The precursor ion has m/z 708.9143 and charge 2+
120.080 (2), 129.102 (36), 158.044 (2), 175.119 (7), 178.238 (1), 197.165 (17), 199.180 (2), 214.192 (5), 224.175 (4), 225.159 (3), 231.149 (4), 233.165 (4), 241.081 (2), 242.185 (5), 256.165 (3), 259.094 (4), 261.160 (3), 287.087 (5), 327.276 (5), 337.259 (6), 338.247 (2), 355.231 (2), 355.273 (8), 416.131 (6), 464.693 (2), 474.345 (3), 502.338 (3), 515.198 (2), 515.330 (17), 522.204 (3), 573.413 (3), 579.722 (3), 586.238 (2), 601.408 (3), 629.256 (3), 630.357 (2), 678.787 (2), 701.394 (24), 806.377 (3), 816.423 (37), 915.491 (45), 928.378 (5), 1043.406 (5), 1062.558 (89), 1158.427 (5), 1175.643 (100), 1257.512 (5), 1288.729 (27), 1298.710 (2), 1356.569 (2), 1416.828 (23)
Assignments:
mz,ion
175.119,y1 +R
515.330,y4 +QIV
630.357,y5 +D
701.394,y6 +A
816.423,y7 +D
915.491,y8 +V
1062.558,y9 +F
1175.643,y10 +I
1288.729,y11 +I
242.185,b2 +KI
355.273,b3 +I
502.338,b4 +F
601.408,b5 +V
224.175,b2-18
225.159,b2-17
337.259,b3-18
338.247,b3-17
214.192,a2
327.276,a3
474.345,a4
573.413,a5
1416.828,prec
233.165,int(IF-28)
261.160,int(IF)
120.080,Imm-F
Putative peptide: KIIFVDADQIVR
P(correct): 99%
Alternative assignments: -
PTMs: none
Chemical formula: C65H109N17O18
Precursor mass error: +0.3 ppm
Cleavages seen: 9 of 11
Neutral mass: 1415.814 Da
Order not shown by the fragments: Q9-V11

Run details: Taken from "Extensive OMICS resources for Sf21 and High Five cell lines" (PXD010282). Species listed for the study: Spodoptera frugiperda and Trichoplusia ni. Sample conditions: strain: High Five; material: cells; extract: tryptic peptides, high pH reversed-phase prefractionated; method: MaxQuant Andromeda peak list, HCD FTMS. Digested with trypsin. Fragment m/z values are singly charged equivalents where a charge could be assigned, and as recorded otherwise.